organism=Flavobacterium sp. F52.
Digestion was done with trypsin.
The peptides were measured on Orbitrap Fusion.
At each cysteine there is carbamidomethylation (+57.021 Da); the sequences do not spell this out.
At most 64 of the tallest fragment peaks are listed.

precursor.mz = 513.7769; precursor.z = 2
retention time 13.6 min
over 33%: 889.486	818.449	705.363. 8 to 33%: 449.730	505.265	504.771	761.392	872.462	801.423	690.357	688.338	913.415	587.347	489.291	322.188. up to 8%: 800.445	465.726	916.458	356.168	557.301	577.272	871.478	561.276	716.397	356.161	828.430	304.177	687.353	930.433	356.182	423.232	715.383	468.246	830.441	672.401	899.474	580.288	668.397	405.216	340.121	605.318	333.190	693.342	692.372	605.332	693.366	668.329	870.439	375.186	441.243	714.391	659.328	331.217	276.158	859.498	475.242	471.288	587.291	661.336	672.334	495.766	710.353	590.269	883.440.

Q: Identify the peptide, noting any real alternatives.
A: HAITDRWK
P(correct): 0.99
Other contenders: none close

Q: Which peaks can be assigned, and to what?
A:
304.177,b3-18
322.188,b3
333.190,y2
423.232,b4
489.291,y3
504.771,precursor-18(2+)
505.265,precursor-17(2+)
587.291,y4-17
687.353,y5-18
688.338,y5-17
705.363,y5
800.445,y6-18
801.423,y6-17
818.449,y6
871.478,y7-18
872.462,y7-17
889.486,y7